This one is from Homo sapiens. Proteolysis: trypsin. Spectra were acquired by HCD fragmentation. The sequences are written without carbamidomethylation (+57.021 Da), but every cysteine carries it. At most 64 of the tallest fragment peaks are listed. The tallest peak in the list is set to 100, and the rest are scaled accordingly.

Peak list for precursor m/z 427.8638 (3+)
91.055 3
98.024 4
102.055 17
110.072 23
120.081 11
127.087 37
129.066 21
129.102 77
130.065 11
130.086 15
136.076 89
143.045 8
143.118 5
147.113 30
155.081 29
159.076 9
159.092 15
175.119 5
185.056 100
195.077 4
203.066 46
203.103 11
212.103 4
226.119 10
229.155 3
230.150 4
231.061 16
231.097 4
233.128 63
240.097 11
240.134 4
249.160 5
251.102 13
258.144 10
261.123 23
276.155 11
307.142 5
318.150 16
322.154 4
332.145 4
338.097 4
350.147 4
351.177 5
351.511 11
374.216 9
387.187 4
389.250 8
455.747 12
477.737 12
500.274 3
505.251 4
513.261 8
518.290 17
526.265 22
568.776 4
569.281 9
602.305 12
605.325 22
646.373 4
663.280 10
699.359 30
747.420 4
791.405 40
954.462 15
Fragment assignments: 102.055 (Imm-E), 129.102 (y1-H2O), 130.086 (y1-NH3), 136.076 (Imm-Y), 147.113 (y1), 159.092 (Imm-W), 203.066 (a2), 231.061 (b2), 351.177 (y8+++), 389.250 (y3), 477.737 (y7++), 518.290 (y4), 526.265 (y8++), 605.325 (y5), 663.280 (internal-PYWSE), 791.405 (y6), 954.462 (y7)
Hits:
#1 DDPYWSENKK (confident)
Mods: none; Theoretical neutral mass: 1280.5673 Da; Matched intensity: 43%; Order taken from the database: N8-K9